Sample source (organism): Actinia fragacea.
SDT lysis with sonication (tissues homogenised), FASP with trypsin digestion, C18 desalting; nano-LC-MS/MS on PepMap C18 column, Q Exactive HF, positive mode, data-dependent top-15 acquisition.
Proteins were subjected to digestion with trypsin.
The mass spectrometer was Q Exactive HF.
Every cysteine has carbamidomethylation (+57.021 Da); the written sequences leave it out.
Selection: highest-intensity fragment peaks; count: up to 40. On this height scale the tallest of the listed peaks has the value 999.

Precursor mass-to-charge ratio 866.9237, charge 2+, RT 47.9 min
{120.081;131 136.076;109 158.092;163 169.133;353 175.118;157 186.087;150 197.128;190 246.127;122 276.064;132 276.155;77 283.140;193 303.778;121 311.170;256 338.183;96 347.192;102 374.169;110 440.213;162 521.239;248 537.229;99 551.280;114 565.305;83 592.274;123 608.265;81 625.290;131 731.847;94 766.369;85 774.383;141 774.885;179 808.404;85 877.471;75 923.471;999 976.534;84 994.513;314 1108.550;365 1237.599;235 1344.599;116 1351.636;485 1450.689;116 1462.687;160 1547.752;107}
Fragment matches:
mz,ion
175.118,y1 +R
338.183,y2 +Y
565.305,y4 +NI
923.471,y7 +PNF
994.513,y8 +A
1108.550,y9 +N
1237.599,y10 +E
1351.636,y11 +N
1450.689,y12 +V
1547.752,y13 +P
774.383,y13(2+)
186.087,b2 +NA
283.140,b3 +P
625.290,b6 +VNE
608.265,b6-NH3
158.092,a2
169.133,internal PV-CO
197.128,internal PV
311.170,internal PVN
440.213,internal PVNE
120.081,immonium F
136.076,immonium Y
774.885,y13(2+) 13C
Plausible peptides: {"NAPVNENAPNFNIYR": "50%", "NAPVNENAPNFNLYR": "50%"}
Leucine and isoleucine cannot be told apart here.
Measured neutral mass: 1731.833 Da